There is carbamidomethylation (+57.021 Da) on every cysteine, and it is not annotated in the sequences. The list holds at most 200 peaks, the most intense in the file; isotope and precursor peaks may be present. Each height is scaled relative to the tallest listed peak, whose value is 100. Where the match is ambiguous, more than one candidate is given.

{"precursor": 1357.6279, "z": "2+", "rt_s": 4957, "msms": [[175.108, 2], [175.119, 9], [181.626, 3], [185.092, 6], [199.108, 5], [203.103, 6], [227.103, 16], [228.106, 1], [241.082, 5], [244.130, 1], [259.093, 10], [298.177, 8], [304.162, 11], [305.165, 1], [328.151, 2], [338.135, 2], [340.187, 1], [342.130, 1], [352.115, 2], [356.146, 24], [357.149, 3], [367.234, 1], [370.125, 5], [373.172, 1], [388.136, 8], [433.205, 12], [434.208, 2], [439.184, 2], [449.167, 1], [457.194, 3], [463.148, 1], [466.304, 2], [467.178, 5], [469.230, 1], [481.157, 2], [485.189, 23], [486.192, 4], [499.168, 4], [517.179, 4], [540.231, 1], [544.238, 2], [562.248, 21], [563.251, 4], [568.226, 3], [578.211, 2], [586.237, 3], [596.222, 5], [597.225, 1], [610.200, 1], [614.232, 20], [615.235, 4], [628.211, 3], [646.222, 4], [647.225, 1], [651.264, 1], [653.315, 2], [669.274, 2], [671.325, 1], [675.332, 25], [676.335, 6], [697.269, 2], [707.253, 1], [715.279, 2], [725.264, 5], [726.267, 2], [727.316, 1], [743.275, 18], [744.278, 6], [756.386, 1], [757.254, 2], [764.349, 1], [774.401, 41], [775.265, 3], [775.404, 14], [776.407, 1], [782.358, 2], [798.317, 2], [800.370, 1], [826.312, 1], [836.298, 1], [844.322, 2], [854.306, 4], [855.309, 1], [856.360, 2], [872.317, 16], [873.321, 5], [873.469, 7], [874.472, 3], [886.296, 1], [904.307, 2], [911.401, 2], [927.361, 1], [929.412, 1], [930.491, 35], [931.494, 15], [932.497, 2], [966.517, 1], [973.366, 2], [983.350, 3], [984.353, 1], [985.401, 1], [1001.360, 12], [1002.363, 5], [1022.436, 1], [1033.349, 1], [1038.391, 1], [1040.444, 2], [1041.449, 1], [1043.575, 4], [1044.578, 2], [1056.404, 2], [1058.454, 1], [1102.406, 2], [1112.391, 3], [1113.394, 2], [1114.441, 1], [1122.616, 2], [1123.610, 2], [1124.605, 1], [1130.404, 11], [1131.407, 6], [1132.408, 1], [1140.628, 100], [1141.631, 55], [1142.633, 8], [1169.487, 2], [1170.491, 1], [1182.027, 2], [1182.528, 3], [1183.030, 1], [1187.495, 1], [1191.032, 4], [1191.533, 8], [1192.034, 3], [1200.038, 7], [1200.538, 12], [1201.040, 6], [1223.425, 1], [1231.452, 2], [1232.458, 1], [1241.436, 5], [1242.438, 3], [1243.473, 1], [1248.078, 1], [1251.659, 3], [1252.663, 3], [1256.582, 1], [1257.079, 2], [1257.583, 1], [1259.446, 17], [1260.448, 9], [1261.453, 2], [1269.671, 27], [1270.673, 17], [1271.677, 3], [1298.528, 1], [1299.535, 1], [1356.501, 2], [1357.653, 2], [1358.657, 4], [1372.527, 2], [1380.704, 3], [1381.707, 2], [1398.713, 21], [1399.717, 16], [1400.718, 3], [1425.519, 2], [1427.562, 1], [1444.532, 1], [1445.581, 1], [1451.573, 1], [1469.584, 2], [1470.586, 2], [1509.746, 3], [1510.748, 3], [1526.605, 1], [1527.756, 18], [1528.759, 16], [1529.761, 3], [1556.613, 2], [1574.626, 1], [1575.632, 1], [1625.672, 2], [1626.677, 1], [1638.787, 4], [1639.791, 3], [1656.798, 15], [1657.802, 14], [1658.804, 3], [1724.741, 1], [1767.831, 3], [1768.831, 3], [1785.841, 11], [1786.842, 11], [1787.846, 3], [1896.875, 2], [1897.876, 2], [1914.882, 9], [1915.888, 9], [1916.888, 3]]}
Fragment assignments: 175.119 y1 | 304.162 y2 | 433.205 y3 | 562.248 y4 | 675.332 y5 | 774.401 y6 | 873.469 y7 | 930.491 y8 | 1043.575 y9 | 1140.628 y10 | 1269.671 y11 | 1398.713 y12 | 1527.756 y13 | 1656.798 y14 | 1785.841 y15 | 1914.882 y16 | 1200.038 y20^2+ | 1256.582 y21^2+ | 203.103 b2 | 671.325 b6 | 800.370 b7 | 929.412 b8 | 1058.454 b9 | 1187.495 b10 | 1445.581 b12 | 1574.626 b13 | 544.238 y4-H2O | 756.386 y6-H2O | 1122.616 y10-H2O | 1123.610 y10-NH3 | 1251.659 y11-H2O | 1380.704 y12-H2O | 1509.746 y13-H2O | 1638.787 y14-H2O | 1767.831 y15-H2O | 1896.875 y16-H2O | 1191.032 y20-H2O^2+ | 1191.533 y20-NH3^2+ | 185.092 b2-H2O | 298.177 b3-H2O | 653.315 b6-H2O | 782.358 b7-H2O | 911.401 b8-H2O | 1040.444 b9-H2O | 1169.487 b10-H2O | 1298.528 b11-H2O | 1427.562 b12-H2O | 1556.613 b13-H2O | 175.108 a2 | 199.108 internal PE-CO | 227.103 internal PE | 241.082 internal EE-H2O | 259.093 internal EE | 338.135 internal PEE-H2O | 340.187 internal IPE | 356.146 internal PEE | 367.234 internal PIGV | 370.125 internal EEE-H2O | 388.136 internal EEE | 466.304 internal PIGVV | 469.230 internal IPEE | 485.189 internal PEEE | 517.179 internal EEEE | 614.232 internal PEEEE | 743.275 internal PEEEEE | 228.106 internal PE 13C | 305.165 y2 13C | 357.149 internal PEE 13C | 434.208 y3 13C | 486.192 internal PEEE 13C | 563.251 y4 13C | 615.235 internal PEEEE 13C | 676.335 y5 13C | 744.278 internal PEEEEE 13C | 775.404 y6 13C | 776.407 y6 13C2 | 874.472 y7 13C | 931.494 y8 13C | 932.497 y8 13C2 | 1041.449 b9-H2O 13C | 1044.578 y9 13C | 1124.605 y10-NH3 13C | 1141.631 y10 13C | 1142.633 y10 13C2 | 1170.491 b10-H2O 13C | 1192.034 y20-NH3^2+ 13C | 1200.538 y20^2+ 13C | 1201.040 y20^2+ 13C2 | 1252.663 y11-H2O 13C | 1257.079 y21^2+ 13C | 1257.583 y21^2+ 13C2 | 1270.673 y11 13C | 1271.677 y11 13C2 | 1299.535 b11-H2O 13C | 1381.707 y12-H2O 13C | 1399.717 y12 13C | 1400.718 y12 13C2 | 1510.748 y13-H2O 13C | 1528.759 y13 13C | 1529.761 y13 13C2 | 1575.632 b13 13C | 1639.791 y14-H2O 13C | 1657.802 y14 13C | 1658.804 y14 13C2 | 1768.831 y15-H2O 13C | 1786.842 y15 13C | 1787.846 y15 13C2 | 1897.876 y16-H2O 13C | 1915.888 y16 13C | 1916.888 y16 13C2
Candidate: TTIPEEEEEEEEEPIGVVIEEER, probability 99%
Modifications: none | Error: +2.6 ppm | Bonds covered: 19 of 22 | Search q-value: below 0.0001 | Neutral mass: 2713.241 Da | Order taken from the database: P4-E6

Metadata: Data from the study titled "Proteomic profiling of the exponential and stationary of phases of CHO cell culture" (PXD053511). The sample originates from Cricetulus griseus. Experimental condition: strain: CHO-K1GS (non-antibody producing); material: cell pellet; medium: CD FortiCHO with 4 mM L-glutamine; treatment: cycloheximide before harvest; dose: 100 µg/ml for 5 min; time: 96 h (exponential phase). The protease here was trypsin. The measurements used Orbitrap Eclipse as the mass spectrometer and HCD for fragmentation.